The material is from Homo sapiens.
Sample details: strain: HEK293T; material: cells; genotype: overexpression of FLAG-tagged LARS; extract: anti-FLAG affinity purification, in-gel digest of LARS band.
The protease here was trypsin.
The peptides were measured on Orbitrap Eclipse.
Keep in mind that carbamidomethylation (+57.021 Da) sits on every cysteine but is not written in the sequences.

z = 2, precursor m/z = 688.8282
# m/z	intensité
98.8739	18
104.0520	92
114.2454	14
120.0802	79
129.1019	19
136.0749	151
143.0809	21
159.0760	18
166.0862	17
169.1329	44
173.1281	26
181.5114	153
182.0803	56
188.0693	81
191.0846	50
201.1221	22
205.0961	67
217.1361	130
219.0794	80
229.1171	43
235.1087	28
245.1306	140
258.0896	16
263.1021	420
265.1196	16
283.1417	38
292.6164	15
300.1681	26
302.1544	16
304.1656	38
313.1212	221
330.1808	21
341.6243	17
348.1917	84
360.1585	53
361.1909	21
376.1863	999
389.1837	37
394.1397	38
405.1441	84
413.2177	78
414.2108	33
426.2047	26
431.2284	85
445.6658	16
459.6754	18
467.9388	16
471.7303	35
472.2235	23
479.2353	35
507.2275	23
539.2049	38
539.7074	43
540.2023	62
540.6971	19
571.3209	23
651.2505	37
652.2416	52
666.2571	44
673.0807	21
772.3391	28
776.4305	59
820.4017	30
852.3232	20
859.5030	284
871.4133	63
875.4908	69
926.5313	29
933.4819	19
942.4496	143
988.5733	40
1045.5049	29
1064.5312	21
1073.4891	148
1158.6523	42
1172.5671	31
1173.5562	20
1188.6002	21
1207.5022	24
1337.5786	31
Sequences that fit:
1. YMHSGPVVAMVW [70%]
Ions assigned: {"Imm-M": 104.0520, "Imm-Y": 136.0749, "y1": 205.0961, "y2": 304.1656, "b9^2": 471.7303, "b7": 772.3391, "b8": 871.4133, "b9": 942.4496, "y10-H2O": 1064.5312, "b10": 1073.4891, "b11": 1172.5671}